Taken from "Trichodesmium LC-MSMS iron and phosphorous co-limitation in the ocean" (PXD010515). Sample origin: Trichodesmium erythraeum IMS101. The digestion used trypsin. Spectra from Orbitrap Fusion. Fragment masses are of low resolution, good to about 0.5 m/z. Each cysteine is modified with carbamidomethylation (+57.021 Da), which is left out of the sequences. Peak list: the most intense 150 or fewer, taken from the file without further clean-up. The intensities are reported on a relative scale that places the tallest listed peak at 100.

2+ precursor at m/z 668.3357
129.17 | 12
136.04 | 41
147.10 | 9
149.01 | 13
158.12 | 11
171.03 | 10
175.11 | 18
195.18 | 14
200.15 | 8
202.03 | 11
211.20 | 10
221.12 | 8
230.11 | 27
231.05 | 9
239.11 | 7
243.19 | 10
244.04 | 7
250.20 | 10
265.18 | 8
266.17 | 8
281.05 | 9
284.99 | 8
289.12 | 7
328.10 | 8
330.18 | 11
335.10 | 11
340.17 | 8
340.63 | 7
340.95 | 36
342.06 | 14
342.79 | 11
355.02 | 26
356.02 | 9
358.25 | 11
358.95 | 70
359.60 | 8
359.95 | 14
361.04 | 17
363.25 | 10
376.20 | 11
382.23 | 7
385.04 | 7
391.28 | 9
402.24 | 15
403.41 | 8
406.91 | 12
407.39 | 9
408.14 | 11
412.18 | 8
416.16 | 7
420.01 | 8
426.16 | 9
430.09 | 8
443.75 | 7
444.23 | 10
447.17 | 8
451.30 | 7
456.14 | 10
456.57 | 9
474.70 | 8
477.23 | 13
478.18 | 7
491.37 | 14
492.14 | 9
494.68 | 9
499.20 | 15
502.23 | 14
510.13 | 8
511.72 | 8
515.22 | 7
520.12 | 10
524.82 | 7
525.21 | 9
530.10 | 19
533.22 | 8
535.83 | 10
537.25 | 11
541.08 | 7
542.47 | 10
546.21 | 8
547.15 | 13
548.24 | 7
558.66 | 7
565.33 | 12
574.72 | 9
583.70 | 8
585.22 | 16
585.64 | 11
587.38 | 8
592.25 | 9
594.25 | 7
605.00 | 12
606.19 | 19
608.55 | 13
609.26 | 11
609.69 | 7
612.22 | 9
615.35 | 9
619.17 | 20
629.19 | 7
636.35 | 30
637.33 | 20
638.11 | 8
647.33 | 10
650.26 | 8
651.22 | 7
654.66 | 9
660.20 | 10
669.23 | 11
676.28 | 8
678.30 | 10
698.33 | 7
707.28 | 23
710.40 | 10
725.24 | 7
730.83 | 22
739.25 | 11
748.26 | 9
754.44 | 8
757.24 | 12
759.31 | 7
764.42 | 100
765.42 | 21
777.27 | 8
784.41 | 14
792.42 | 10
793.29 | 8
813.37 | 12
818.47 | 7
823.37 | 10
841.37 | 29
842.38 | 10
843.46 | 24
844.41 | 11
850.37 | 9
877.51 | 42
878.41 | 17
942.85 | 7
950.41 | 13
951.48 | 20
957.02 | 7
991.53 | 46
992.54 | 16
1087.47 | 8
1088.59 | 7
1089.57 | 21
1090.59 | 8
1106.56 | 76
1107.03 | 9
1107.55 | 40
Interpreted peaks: 136.04: Imm-Y, 158.12: y1-NH3, 175.11: y1, 202.03: a2, 230.11: b2, 289.12: y2, 328.10: b3-NH3, 402.24: y3, 565.33: y4, 612.22: b6-NH3, 629.19: b6, 636.35: y5, 764.42: y7, 765.42: y7 13C, 877.51: y8, 878.41: y8 13C, 991.53: y9, 992.54: y9 13C, 1089.57: y10-NH3, 1090.59: y10-NH3 13C, 1106.56: y10
Putative peptide: TQDNLGAAYINR 0.99
PTMs: none
Formula: C56H90N18O20
Explained intensity: 27%
Protein match: TPR repeat (Tery_2481, Q111Y5)
Measured neutral mass: 1334.657 Da